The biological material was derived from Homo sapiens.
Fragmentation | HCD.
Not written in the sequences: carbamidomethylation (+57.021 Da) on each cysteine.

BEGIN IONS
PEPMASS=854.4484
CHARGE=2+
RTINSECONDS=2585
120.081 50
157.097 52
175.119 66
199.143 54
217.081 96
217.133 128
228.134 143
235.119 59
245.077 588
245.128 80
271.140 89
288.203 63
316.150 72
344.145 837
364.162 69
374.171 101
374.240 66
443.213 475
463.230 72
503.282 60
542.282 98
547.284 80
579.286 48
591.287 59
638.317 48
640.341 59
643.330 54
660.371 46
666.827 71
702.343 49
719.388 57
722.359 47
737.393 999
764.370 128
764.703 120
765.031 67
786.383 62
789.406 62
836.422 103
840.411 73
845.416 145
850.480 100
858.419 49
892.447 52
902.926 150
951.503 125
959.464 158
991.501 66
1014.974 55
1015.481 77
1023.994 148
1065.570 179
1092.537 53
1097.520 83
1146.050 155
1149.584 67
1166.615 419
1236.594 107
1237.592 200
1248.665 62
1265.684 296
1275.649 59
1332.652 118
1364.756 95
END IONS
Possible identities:
  DEVVVTNTIPHEVQK [0.99]
Mods: none; Formula: C74H122N20O26; Precursor mass error: -1.0 ppm; Intensity explained: 61%; Protein's organism: Homo sapiens; Order not shown by the fragments: D1-E2, N7-T8, V13-K15
Fragment annotation: 199.143 [internal VV], 217.081 [a2], 228.134 [internal VQ], 235.119 [internal PH], 245.077 [b2], 316.150 [a3], 344.145 [b3], 364.162 [internal PHE], 374.240 [y3], 443.213 [b4], 463.230 [internal PHEV], 503.282 [y4], 542.282 [b5], 591.287 [internal PHEVQ], 640.341 [y5], 643.330 [b6], 719.388 [y6-H2O], 737.393 [y6], 840.411 [b8-H2O], 850.480 [y7], 858.419 [b8], 1065.570 [y9], 1149.584 [y10-NH3], 1166.615 [y10], 1248.665 [y11-NH3], 1265.684 [y11], 1364.756 [y12]